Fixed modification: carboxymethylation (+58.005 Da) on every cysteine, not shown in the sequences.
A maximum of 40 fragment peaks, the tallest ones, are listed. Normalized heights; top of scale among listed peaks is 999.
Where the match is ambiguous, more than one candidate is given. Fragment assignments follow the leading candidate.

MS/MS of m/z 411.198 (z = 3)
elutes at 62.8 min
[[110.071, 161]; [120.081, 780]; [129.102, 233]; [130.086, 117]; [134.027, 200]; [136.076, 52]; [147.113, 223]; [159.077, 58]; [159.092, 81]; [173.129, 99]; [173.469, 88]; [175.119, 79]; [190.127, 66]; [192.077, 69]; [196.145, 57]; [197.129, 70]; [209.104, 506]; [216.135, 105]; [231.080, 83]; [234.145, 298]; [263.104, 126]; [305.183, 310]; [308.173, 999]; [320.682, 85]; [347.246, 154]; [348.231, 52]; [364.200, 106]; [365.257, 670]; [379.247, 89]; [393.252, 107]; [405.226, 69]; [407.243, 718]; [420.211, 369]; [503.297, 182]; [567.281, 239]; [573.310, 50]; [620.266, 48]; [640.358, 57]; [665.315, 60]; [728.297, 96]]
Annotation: y1 +K at 147.11 | y2 +S at 234.15 | y3 +A at 305.18 | y4 +D at 420.21 | y5 +F at 567.28 | y6 +C at 728.30 | b2 +AH at 209.10 | b3 +V at 308.17 | b4 +V at 407.24 | b6 +PC at 665.32 | y1-H2O at 129.10 | y1-NH3 at 130.09 | y2-H2O at 216.14 | a4 at 379.25 | int AS at 159.08 | int VP at 197.13 | int FD at 263.10 | Imm-H at 110.07 | Imm-F at 120.08
Ranking:
1. AHVVPCFDASK	0.99
PTMs: only the fixed ones | Formula: C54H82N14O17S | Cleavages seen: 9 of 10 | Source protein: Filamin-A (FLNA, P21333) | Residues: 1152-1162 | Protein's organism: Homo sapiens | Order not shown by the fragments: A1-H2

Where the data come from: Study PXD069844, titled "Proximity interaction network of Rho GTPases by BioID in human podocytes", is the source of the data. The sample was prepared from Homo sapiens. Doxycycline-induced BirA-Rho GTPase, 50 uM biotin 16 h, RIPA lysis, streptavidin pulldown, gel stacking band, trypsin digestion, nanoLC 3 h gradient, Orbitrap Fusion HCD, Mascot search. Sample conditions: material: immortalized podocytes, streptavidin pulldown; treatment: BioID bait Cdc42; genotype: wild type. Cleavage enzyme: trypsin. Tandem mass spectra were obtained on Orbitrap Fusion.